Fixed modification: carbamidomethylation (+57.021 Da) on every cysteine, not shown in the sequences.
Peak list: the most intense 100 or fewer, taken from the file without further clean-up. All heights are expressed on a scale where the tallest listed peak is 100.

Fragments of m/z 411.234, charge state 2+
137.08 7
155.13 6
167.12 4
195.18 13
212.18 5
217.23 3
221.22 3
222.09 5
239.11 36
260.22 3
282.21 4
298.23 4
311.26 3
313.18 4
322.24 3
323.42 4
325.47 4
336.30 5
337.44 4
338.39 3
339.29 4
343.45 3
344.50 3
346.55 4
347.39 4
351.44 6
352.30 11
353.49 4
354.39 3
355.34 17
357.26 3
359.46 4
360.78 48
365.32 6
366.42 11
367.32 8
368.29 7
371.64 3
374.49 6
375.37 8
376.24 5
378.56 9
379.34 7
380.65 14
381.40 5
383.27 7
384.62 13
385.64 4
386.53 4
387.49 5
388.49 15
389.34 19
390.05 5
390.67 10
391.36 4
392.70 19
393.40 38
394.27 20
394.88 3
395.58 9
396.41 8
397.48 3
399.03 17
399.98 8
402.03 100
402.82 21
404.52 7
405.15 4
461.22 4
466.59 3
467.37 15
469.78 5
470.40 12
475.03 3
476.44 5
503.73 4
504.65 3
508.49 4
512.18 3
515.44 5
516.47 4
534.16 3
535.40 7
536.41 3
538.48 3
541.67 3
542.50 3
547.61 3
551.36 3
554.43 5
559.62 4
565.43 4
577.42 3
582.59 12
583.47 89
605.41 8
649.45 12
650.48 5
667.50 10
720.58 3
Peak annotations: 155.13: y1+ +K[Label:13C(6)15N(2)], 355.34: y3+ +SI, 470.40: y4+ +D, 583.47: y5+ +I, 720.58: y6+ +H, 360.78: y6++, 239.11: b2+ +TH, 352.30: b3+ +I, 467.37: b4+ +D, 554.43: b5+ +S, 667.50: b6+ +I, 565.43: y5-H2O+, 221.22: b2-H2O+, 649.45: b6-H2O+, 402.03: precursor-H2O++, 353.49: b3+ isotope, 650.48: b6-H2O+ isotope
First choice: THIDSIK[Label:13C(6)15N(2)], 0.99
Chemical formula: C29[13C]6H60N8[15N]2O12 | Theoretical neutral mass: 820.4534 Da | Backbone bonds with an ion: 6 of 6 | Protein: Uncharacterized protein (NWMN_1278, A0A0H3K8J2) | Protein's organism: Staphylococcus aureus | Neutral mass: 820.453 Da | Order not shown by the fragments: none

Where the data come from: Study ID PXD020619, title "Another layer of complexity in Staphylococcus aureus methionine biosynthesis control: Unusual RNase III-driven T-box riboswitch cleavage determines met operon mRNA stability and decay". The sample is from Staphylococcus aureus subsp. aureus str. Newman. enzyme=trypsin. Fragmentation was carried out by CID. The fragment scans are low resolution (about ±0.5 m/z).